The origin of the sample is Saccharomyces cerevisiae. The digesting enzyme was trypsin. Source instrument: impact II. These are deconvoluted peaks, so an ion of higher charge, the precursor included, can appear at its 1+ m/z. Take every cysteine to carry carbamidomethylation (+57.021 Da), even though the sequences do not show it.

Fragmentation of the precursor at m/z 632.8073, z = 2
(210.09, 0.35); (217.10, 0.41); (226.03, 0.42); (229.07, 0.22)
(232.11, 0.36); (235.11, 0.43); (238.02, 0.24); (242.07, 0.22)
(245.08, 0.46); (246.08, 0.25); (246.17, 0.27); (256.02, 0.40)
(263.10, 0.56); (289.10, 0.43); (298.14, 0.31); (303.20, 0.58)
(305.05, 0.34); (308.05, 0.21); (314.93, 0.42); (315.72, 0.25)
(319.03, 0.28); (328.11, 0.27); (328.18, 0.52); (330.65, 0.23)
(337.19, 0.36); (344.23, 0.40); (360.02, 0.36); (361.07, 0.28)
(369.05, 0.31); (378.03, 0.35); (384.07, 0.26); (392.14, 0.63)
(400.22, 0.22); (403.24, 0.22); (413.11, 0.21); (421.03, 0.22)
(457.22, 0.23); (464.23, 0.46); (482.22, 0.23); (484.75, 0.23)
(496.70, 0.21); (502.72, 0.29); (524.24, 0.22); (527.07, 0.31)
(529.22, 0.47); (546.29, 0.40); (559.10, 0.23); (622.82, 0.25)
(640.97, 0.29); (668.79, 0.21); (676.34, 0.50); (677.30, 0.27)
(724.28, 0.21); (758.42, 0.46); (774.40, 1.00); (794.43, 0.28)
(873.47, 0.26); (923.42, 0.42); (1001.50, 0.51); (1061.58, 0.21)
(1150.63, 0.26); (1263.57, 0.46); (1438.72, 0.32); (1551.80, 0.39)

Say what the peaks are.
- 303.20: y3
- 546.29: y5
- 774.40: y7
- 873.47: y8
- 263.10: b2
- 392.14: b3
- 400.22: y4-H2O
- 235.11: a2

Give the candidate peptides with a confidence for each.
FDEVVEQDGVK
Estimated confidence: 99%

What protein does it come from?
Iron-sulfur assembly protein 1 (ISA1, Q07821), residues 194 to 204.

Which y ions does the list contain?
y3, y5, y7 and y8.